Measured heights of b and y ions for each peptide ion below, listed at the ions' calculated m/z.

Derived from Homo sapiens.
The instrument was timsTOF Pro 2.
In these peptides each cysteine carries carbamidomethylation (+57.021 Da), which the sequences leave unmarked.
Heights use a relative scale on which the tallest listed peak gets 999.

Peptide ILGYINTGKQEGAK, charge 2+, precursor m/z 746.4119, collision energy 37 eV
275.171 384 y3
284.197 999 b3
447.260 830 b4
532.273 753 y5
717.389 400 y7
818.437 522 y8
932.480 845 y9
1045.564 815 y10
1208.627 599 y11
1265.648 845 y12

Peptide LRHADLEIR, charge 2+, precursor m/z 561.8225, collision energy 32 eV
270.192 366 b2
288.203 304 y2
417.246 186 y3
530.330 999 y4
593.315 316 b5
645.357 391 y5
706.399 360 b6
716.394 211 y6
835.442 186 b7
853.453 962 y7
948.526 180 b8

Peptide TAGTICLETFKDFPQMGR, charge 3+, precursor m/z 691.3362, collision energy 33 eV
294.650 301 y5^2+
331.161 999 b4
444.245 120 b5
489.745 132 y8^2+
588.292 674 y5
613.803 602 y10^2+
678.324 541 y11^2+
717.360 819 b7
734.866 289 y12^2+
735.361 541 y6
814.882 710 y13^2+
850.388 313 y7
855.414 349 b15^2+
871.424 120 y14^2+
921.948 144 y15^2+
950.458 698 y16^2+
978.483 602 y8
985.977 337 y17^2+
1125.551 156 y9
1226.599 241 y10
1355.641 313 y11
1468.725 253 y12

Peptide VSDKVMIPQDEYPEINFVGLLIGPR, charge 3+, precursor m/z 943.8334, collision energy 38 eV
329.193 203 y3
442.277 187 y4
499.771 625 b9^2+
529.298 357 b5
555.361 317 y5
557.284 252 b10^2+
621.805 512 b11^2+
660.339 658 b6
668.445 414 y6
703.337 300 b12^2+
712.917 812 y13^2+
725.467 690 y7
773.423 999 b7
794.448 983 y14^2+
824.535 341 y8
870.475 195 b8
872.927 349 b15^2+
971.604 97 y9
998.534 284 b9
1029.039 877 y18^2+
1053.017 244 b18^2+
1081.527 219 b19^2+
1085.647 715 y10
1194.611 414 b21^2+
1198.731 463 y11
1200.635 203 y21^2+
1242.604 569 b11
1251.153 179 b22^2+
1405.667 97 b12
1424.826 398 y13